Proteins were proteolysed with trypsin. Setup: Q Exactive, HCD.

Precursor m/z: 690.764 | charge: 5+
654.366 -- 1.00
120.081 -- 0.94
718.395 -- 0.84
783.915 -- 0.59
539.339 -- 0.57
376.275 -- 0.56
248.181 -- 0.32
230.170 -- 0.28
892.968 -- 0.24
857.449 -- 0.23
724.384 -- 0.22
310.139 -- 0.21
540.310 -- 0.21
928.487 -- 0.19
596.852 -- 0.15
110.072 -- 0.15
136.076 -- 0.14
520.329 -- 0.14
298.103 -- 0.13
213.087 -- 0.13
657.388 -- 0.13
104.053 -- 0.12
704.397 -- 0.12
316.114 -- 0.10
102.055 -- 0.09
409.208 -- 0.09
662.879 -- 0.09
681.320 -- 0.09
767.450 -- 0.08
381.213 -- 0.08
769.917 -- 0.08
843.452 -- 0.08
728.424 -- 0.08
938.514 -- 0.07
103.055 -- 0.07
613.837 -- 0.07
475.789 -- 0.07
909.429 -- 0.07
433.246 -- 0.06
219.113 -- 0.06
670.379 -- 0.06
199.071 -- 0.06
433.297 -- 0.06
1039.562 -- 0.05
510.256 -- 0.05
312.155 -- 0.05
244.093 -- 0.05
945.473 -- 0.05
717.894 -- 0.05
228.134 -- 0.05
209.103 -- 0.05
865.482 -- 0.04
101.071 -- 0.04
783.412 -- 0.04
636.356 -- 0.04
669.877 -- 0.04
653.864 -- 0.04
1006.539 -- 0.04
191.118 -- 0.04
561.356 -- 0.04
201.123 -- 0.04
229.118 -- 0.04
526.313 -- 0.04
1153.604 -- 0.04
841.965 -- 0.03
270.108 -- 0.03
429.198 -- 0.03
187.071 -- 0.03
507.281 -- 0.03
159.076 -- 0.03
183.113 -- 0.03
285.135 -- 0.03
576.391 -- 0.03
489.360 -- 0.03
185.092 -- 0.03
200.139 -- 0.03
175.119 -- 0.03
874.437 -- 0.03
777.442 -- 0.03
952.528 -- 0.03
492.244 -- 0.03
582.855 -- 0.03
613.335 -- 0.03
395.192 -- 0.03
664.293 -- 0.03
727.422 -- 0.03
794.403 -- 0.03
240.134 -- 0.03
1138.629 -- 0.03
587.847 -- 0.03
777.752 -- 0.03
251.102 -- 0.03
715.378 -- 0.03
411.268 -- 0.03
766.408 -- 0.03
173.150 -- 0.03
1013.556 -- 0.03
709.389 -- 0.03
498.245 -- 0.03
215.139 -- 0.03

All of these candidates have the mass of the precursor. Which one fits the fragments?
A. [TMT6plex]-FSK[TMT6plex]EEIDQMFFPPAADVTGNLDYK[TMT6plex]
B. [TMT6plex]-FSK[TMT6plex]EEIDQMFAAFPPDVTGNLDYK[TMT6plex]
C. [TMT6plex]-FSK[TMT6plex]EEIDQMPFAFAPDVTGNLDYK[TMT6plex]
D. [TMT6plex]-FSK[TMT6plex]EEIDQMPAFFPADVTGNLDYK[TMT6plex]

Choice B ([TMT6plex]-FSK[TMT6plex]EEIDQMFAAFPPDVTGNLDYK[TMT6plex]). Matched b and y ions stand at 14 for A, 17 for B, 13 for C and 13 for D.

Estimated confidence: 0.99
Assignments:
101.071  imm. Q
102.055  imm. E
104.053  imm. M
120.081  imm. F
136.076  imm. Y
159.076  int(TG)
183.113  int(VT-H2O)
185.092  int(PD-CO)
191.118  int(FA-CO)
200.139  int(NL-CO)
201.123  int(VT)
213.087  int(PD)
219.113  int(FA)
228.134  int(NL)
229.118  int(ID)
230.170  tag ion
244.093  int(DQ)
310.139  int(PPD)
312.155  int(PDV)
376.275  y1
409.208  int(PPDV)
411.268  b3²⁺
475.789  b4²⁺
510.256  int(PPDVT)
539.339  y2
540.310  b5²⁺
587.847  b6-H2O²⁺
596.852  b6²⁺
636.356  y3-H2O
654.366  y3
709.389  b8-H2O²⁺
715.378  y11-H2O²⁺
718.395  b8²⁺
724.384  y11²⁺
767.450  y4
783.915  b9²⁺
857.449  b10²⁺
892.968  b11²⁺
928.487  b12²⁺
938.514  y6
1039.562  y7
1138.629  y8